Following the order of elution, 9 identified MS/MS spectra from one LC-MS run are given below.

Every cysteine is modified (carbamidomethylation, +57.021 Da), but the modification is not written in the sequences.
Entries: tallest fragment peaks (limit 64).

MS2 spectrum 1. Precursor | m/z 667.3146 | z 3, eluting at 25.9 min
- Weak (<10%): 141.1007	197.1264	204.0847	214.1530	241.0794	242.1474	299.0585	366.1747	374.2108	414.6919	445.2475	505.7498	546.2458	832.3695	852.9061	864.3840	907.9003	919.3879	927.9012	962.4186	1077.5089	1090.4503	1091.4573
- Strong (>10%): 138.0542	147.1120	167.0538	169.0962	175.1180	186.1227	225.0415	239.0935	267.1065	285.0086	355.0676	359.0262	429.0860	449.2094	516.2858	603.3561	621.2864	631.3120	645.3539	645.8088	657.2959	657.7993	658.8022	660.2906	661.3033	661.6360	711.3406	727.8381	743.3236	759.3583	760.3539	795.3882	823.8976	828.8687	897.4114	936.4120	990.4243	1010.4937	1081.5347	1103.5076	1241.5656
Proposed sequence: KGSASDNVCAIHEDAAQAR
Confidence in the match: 99%
Calculated monoisotopic mass: 1998.9178 Da
Error: +2.1 ppm
Species: Sparus aurata
Fragment matches:
b_2-NH3: 169.0962
y_1: 175.1180
b_2: 186.1227
internal HE: 267.1065
y_3: 374.2108
y_4: 445.2475
y_8^2+: 449.2094
y_9^2+: 505.7498
y_5: 516.2858
b_6: 546.2458
y_11^2+: 621.2864
y_6: 631.3120
b_7: 660.2906
prec-H2O^3+: 661.3033
prec-NH3^3+: 661.6360
y_13^2+: 727.8381
y_7-NH3: 743.3236
b_8: 759.3583
y_7: 760.3539
y_15^2+: 828.8687
y_16^2+: 864.3840
y_8: 897.4114
y_17^2+: 907.9003
b_9: 919.3879
y_18-NH3^2+: 927.9012
y_18^2+: 936.4120
b_10: 990.4243
y_9: 1010.4937
y_10: 1081.5347
b_11: 1103.5076
y_11: 1241.5656

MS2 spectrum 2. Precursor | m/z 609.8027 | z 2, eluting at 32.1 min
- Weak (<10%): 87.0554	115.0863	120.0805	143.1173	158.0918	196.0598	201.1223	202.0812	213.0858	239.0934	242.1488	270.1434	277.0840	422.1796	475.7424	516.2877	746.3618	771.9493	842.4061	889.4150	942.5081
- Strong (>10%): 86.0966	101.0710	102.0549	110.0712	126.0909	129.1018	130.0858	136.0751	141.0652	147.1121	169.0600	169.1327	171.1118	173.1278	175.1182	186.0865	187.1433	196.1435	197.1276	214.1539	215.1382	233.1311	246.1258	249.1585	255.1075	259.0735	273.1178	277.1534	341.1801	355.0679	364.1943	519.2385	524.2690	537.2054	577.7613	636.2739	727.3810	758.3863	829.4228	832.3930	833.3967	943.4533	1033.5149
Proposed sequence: ANSLSNLDQEK
Confidence in the match: 99%
Calculated monoisotopic mass: 1217.5888 Da
Error: +1.7 ppm
Species: Sparus aurata
Fragment matches:
imm. L/I: 86.0966
imm. N: 87.0554
imm. Q: 101.0710
imm. E: 102.0549
y_1-H2O: 129.1018
y_1-NH3: 130.0858
y_1: 147.1121
a_2: 158.0918
b_2-NH3: 169.0600
b_2: 186.0865
b_3-H2O: 255.1075
b_3: 273.1178
y_4: 519.2385
y_6: 746.3618
y_7: 833.3967
y_9: 1033.5149

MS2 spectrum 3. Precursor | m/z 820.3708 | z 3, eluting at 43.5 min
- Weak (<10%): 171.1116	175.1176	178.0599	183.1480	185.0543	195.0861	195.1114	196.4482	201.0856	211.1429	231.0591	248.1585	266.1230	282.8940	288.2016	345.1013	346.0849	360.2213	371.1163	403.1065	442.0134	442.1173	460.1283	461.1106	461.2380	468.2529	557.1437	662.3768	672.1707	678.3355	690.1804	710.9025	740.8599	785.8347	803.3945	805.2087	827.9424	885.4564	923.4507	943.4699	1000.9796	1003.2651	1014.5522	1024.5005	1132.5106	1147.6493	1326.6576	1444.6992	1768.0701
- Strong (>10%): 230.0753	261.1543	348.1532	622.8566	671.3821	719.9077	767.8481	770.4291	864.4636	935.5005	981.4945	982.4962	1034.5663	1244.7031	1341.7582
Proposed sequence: GGDDDDDDDTPPPIVAPRPEHTK
Confidence in the match: 99%
Calculated monoisotopic mass: 2458.0884 Da
Error: +0.9 ppm
Species: Sparus aurata
Fragment matches:
internal VA: 171.1116
internal PI-CO: 183.1480
internal PP: 195.1114
internal PI: 211.1429
b_3: 230.0753
internal DD: 231.0591
y_2: 248.1585
b_4: 345.1013
internal DDD: 346.0849
internal GDDD: 403.1065
b_5-H2O: 442.1173
b_5: 460.1283
internal DDDD: 461.1106
y_8^2+: 468.2529
b_6-H2O: 557.1437
y_11^2+: 622.8566
y_12-H2O^2+: 662.3768
y_12^2+: 671.3821
b_7-H2O: 672.1707
b_7: 690.1804
y_13-H2O^2+: 710.9025
y_13^2+: 719.9077
y_14^2+: 770.4291
b_8: 805.2087
y_15^2+: 827.9424
y_7: 864.4636
y_16^2+: 885.4564
y_8: 935.5005
b_10-H2O: 1003.2651
y_9: 1034.5663
y_10: 1147.6493
y_11: 1244.7031
y_12: 1341.7582

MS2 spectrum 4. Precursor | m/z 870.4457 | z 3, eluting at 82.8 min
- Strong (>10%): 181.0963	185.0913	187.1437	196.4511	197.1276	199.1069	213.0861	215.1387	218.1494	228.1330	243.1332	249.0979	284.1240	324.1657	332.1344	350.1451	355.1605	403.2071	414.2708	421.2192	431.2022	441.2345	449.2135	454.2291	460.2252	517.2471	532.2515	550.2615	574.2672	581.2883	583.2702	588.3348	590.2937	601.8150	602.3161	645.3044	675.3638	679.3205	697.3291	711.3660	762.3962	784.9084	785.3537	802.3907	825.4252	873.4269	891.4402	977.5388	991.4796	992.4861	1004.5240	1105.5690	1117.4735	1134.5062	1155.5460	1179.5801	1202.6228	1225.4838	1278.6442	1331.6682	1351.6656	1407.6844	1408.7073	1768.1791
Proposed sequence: [Gln->pyro-Glu]-QHTVTFKPDAAVEPTIESSSSPVAK
Confidence in the match: 99%
Calculated monoisotopic mass: 2608.3021 Da
Error: +5.1 ppm
Species: Sparus aurata
Fragment matches:
internal PT-H2O: 181.0963
internal SP: 185.0913
internal TI-CO: 187.1437
internal PV: 197.1276
internal PT: 199.1069
internal PD: 213.0861
internal TI: 215.1387
y_2: 218.1494
internal IE: 243.1332
b_2: 249.0979
internal PDA: 284.1240
b_3-H2O: 332.1344
b_3: 350.1451
internal PDAA: 355.1605
y_4: 414.2708
a_4: 421.2192
b_4-H2O: 431.2022
internal EPTI: 441.2345
b_4: 449.2135
internal PDAAV: 454.2291
b_5-H2O: 532.2515
b_5: 550.2615
b_11-H2O^2+: 581.2883
internal PDAAVE: 583.2702
y_6: 588.3348
b_11^2+: 590.2937
y_12^2+: 601.8150
y_12^2+ isotope: 602.3161
y_7: 675.3638
b_6-H2O: 679.3205
b_6: 697.3291
y_8: 762.3962
b_7: 825.4252
y_9-H2O: 873.4269
y_9: 891.4402
y_10: 1004.5240
y_11: 1105.5690
b_11: 1179.5801
y_12: 1202.6228
b_12: 1278.6442
y_13: 1331.6682
b_13: 1407.6844

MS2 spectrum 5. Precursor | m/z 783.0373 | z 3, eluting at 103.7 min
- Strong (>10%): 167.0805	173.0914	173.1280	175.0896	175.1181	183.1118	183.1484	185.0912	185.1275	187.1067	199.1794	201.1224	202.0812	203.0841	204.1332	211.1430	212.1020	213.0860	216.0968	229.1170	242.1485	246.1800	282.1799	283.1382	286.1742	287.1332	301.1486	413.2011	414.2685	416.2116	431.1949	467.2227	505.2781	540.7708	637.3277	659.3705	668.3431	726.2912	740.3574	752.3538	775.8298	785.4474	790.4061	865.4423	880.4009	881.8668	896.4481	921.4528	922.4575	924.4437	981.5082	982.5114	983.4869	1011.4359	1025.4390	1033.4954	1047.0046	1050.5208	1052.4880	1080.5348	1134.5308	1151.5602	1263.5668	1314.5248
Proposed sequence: ALLSSLPDVHGDMMASESTTER
Confidence in the match: 90%
Calculated monoisotopic mass: 2346.0832 Da
Error: +2.9 ppm
Species: Sparus aurata
Fragment matches:
y_1: 175.1181
b_2: 185.1275
y_2-NH3: 287.1332
y_13^2+: 726.2912
y_14^2+: 775.8298
y_8: 880.4009
y_16^2+: 881.8668
y_9: 1011.4359
y_19^2+: 1025.4390
y_12: 1314.5248
Another precursor seems to contribute: NSVTNSTTANFEPSLDYCVVK [z=3] - b_2 202.0812, y_2 246.1800, b_3 301.1486, y_4 505.2781, y_5 668.3431, y_7 896.4481, y_8 983.4869, y_9 1080.5348

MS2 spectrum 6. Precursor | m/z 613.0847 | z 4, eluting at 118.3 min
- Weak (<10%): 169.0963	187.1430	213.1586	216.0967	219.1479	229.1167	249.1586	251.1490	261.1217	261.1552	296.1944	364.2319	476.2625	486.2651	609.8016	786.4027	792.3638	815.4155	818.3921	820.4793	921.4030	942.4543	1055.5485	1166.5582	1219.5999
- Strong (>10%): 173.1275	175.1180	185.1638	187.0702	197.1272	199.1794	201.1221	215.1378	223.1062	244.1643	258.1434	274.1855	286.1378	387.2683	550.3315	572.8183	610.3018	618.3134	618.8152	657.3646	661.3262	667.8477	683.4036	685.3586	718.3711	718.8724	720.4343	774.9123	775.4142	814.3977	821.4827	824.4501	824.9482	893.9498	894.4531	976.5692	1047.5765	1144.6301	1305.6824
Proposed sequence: ITRDQAEQLLHPPETGLYLVR
Confidence in the match: 99%
Calculated monoisotopic mass: 2448.3125 Da
Error: -1.1 ppm
Species: Sparus aurata
Fragment matches:
y_1: 175.1180
a_2: 187.1430
b_2-H2O: 197.1272
b_2: 215.1378
y_2: 274.1855
internal LLH: 364.2319
y_3: 387.2683
b_4: 486.2651
y_4: 550.3315
y_10^2+: 572.8183
a_6: 657.3646
b_6: 685.3586
y_6: 720.4343
a_7: 786.4027
b_7: 814.3977
y_7: 821.4827
b_16^2+: 893.9498
b_16^2+ isotope: 894.4531
b_8: 942.4543
y_9: 1047.5765
b_9: 1055.5485
y_10: 1144.6301
b_11: 1305.6824

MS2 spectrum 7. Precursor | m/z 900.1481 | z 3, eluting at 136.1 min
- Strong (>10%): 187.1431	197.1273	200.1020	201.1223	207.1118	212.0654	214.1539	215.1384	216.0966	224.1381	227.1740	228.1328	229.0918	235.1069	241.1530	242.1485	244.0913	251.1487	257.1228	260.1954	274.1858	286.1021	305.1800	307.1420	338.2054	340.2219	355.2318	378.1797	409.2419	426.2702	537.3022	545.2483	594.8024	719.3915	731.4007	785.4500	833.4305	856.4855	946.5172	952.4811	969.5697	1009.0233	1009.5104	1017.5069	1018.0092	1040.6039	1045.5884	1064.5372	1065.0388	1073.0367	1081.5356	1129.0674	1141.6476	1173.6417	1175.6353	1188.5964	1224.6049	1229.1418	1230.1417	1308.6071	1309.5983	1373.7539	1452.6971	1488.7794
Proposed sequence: QLLAQQLGAESADSIGAVLNSKDELK
Confidence in the match: 99%
Calculated monoisotopic mass: 2697.4185 Da
Error: +1.5 ppm
Species: Sparus aurata
Fragment matches:
a_2: 214.1539
b_2-H2O: 224.1381
internal GAV: 228.1328
b_2: 242.1485
y_2: 260.1954
b_3-NH3: 338.2054
b_3: 355.2318
b_4-NH3: 409.2419
b_4: 426.2702
b_5-NH3: 537.3022
y_6: 719.3915
y_7: 833.4305
y_8: 946.5172
y_19^2+: 952.4811
y_20^2+: 1009.0233
y_9: 1045.5884
y_21-NH3^2+: 1064.5372
y_21-NH3^2+ isotope: 1065.0388
y_21^2+: 1073.0367
y_11: 1173.6417
y_24^2+: 1229.1418
y_13: 1373.7539
y_14: 1488.7794

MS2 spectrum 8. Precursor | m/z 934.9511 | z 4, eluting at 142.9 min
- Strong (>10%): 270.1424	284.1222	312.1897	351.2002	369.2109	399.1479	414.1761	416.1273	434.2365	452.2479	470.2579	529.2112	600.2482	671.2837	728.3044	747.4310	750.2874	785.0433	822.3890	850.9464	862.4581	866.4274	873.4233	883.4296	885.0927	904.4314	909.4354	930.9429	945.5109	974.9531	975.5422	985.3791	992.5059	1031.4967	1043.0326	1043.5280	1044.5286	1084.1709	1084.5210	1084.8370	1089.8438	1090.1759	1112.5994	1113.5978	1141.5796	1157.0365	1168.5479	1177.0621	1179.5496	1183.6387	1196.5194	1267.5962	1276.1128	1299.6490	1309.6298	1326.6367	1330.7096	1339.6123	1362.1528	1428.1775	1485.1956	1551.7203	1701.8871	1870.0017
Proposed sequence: TPIGTPAMNMATPTPGHLMSMTPEQLQAWRWER
Confidence in the match: 90%
Calculated monoisotopic mass: 3735.7782 Da
Error: -0.8 ppm
Species: Sparus aurata
Fragment matches:
internal TPA: 270.1424
b_3: 312.1897
b_4-H2O: 351.2002
b_4: 369.2109
internal PAMN: 414.1761
b_5-H2O: 452.2479
b_5: 470.2579
y_19^3+: 785.0433
b_9: 883.4296
y_14^2+: 909.4354
y_15^2+: 974.9531
y_28^3+: 1089.8438
y_28^3+ isotope: 1090.1759
b_23^2+: 1168.5479
y_19^2+: 1177.0621
y_21-NH3^2+: 1267.5962
y_21^2+: 1276.1128
y_22^2+: 1326.6367
y_23^2+: 1362.1528

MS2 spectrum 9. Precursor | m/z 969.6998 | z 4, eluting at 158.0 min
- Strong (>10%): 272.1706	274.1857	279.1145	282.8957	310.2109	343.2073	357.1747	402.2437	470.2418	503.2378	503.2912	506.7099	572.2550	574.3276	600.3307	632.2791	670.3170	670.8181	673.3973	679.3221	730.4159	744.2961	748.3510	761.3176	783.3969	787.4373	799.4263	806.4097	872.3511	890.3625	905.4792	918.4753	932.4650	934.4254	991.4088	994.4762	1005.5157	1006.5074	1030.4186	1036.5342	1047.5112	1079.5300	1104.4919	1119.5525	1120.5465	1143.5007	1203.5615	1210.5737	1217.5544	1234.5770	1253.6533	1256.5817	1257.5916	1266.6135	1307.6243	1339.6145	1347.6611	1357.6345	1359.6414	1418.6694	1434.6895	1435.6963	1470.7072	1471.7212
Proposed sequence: FMPIMQWLYFDALECLAEEEGVVLTEEECAPR
Confidence in the match: 99%
Calculated monoisotopic mass: 3874.7602 Da
Error: +2.5 ppm
Species: Sparus aurata
Fragment matches:
y_2: 272.1706
b_2: 279.1145
y_3: 343.2073
internal PIMQ: 470.2418
y_4: 503.2378
y_5: 632.2791
y_6-NH3: 744.2961
b_6: 748.3510
y_6: 761.3176
y_7-H2O: 872.3511
y_7: 890.3625
b_7: 934.4254
y_8: 991.4088
b_8: 1047.5112
y_9: 1104.4919
y_10: 1203.5615
b_9: 1210.5737
b_10: 1357.6345
y_12: 1359.6414

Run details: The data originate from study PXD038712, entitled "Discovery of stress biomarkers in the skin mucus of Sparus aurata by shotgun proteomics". Material from Sparus aurata was analysed. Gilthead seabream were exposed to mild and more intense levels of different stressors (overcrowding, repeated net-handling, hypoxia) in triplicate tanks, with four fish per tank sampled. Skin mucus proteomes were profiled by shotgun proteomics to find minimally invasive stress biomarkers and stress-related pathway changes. Recorded for this sample: material: skin mucus; treatment: hypoxia. Digestion of the proteins employed trypsin. The peptides were measured on Q Exactive.